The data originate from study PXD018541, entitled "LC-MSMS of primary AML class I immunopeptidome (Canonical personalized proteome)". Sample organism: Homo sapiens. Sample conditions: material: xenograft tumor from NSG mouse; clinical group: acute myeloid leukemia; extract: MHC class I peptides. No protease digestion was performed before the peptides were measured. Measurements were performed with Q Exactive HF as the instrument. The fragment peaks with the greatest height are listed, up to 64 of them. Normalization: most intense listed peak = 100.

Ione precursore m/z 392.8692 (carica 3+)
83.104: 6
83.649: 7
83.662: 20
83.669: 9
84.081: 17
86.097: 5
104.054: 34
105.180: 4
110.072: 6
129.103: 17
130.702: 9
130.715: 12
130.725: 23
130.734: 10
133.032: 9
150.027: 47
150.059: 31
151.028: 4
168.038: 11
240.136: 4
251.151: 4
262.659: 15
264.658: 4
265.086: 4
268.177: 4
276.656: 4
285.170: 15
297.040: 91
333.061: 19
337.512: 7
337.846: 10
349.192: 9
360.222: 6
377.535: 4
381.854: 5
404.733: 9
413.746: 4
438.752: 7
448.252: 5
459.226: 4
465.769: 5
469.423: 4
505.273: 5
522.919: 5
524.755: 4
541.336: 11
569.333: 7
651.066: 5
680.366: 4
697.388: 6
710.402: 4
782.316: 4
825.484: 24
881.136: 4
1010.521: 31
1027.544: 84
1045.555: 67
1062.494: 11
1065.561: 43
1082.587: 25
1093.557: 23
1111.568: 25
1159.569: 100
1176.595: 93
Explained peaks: 150.059 (y1 +M); 265.086 (y2 +D); 524.755 (y8²⁺); 569.333 (b4); 285.170 (b4²⁺); 697.388 (b5 +Q); 825.484 (b6 +K); 1027.544 (b8 +SD); 268.177 (b2-NH3); 276.656 (b4-NH3²⁺); 680.366 (b5-NH3); 404.733 (b6-NH3²⁺); 448.252 (b7-NH3²⁺); 1010.521 (b8-NH3); 505.273 (b8-H2O²⁺); 541.336 (a4); 1176.595 (prec); 84.081 (immonium K-NH3); 104.054 (immonium M); 110.072 (immonium H)
Likeliest peptide: KRFHQKSDM [firm]
Calculated mass: 1175.5870 Da | Mass error: -1.0 ppm | Order not shown by the fragments: R2-H4